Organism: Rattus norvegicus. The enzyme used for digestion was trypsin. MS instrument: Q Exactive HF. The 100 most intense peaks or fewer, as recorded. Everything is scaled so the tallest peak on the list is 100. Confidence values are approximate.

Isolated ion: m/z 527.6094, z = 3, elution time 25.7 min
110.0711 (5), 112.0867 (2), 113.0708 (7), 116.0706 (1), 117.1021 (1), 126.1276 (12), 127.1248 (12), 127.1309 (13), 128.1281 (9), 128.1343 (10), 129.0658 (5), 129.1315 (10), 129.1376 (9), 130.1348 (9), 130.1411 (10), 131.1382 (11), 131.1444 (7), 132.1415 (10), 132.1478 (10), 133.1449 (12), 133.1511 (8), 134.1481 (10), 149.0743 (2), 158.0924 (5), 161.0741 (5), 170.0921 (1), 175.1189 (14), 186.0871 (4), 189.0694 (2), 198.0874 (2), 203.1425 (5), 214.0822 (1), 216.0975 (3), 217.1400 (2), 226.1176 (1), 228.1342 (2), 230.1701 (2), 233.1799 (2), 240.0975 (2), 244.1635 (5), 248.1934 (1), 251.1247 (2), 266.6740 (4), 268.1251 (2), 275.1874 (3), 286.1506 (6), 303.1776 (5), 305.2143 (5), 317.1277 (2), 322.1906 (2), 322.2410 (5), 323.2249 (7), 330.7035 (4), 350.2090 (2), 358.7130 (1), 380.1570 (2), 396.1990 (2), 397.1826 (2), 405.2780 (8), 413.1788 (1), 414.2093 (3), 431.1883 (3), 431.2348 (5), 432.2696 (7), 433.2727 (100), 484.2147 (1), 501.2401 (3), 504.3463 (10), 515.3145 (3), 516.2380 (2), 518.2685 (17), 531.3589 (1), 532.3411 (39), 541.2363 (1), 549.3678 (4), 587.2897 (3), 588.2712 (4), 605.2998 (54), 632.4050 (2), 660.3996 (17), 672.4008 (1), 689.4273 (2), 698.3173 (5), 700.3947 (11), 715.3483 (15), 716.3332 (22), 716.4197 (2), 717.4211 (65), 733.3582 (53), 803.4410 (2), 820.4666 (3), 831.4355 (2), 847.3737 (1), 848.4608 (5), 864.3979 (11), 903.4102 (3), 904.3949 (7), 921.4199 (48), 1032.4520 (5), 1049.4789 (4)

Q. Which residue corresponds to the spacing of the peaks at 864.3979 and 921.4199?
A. Observed 57.0220, residue mass 57.0215, matched to glycine (G).

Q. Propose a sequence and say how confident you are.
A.
1. (+304.21)-QVQGMQSSQQR (confidence 0.99)

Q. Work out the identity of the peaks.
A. 433.2727 = b1+; 717.4211 = b4+; 605.2998 = y5+; 733.3582 = y6+; 921.4199 = y8+; 532.3411 = b2+; 716.3332 = y6-NH3+; 518.2685 = y4+; 660.3996 = b3+; 715.3483 = y6-H2O+; 175.1189 = y1+; 127.1309 = reporter ion; 133.1449 = reporter ion; 126.1276 = reporter ion; 127.1248 = reporter ion; 700.3947 = b4-NH3+; 864.3979 = y7+; 131.1382 = reporter ion; 128.1343 = reporter ion; 504.3463 = a2+; 132.1478 = reporter ion; 134.1481 = reporter ion; 132.1415 = reporter ion; 129.1315 = reporter ion; 130.1411 = reporter ion; 128.1281 = reporter ion; 130.1348 = reporter ion; 129.1376 = reporter ion; 133.1511 = reporter ion; 405.2780 = a1+; 131.1444 = reporter ion; 904.3949 = y8-NH3+; 286.1506 = y2-NH3+; 303.1776 = y2+; 305.2143 = intact tag; 1032.4520 = y9-NH3+; 431.2348 = y3+; 161.0741 = int GM-CO; 848.4608 = b5+; 158.0924 = y1-NH3+; 1049.4789 = y9+; 186.0871 = int QG; 588.2712 = y5-NH3+; 587.2897 = y5-H2O+; 820.4666 = a5+; 216.0975 = int QS; 903.4102 = y8-H2O+; 414.2093 = y3-NH3+; 501.2401 = y4-NH3+; 515.3145 = b2-NH3+; 431.1883 = int QSSQ; 228.1342 = int VQ; 831.4355 = b5-NH3+; 251.1247 = y4-NH3++; 516.2380 = y9-H2O++; 689.4273 = a4+; 632.4050 = a3+; 189.0694 = int GM; 317.1277 = int QGM; 198.0874 = int QS-H2O; 112.0867 = imm R-NH3; 847.3737 = y7-NH3+

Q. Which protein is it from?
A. V-type proton ATPase subunit G (Atp6v1g2, F7EMR7), residues 80 to 90 (shared; other genes: 1).

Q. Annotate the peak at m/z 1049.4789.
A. Ion: y9+. m/z: 1049.4789. Corresponds to the last 9 residues (QGMQSSQQR), charge 1+.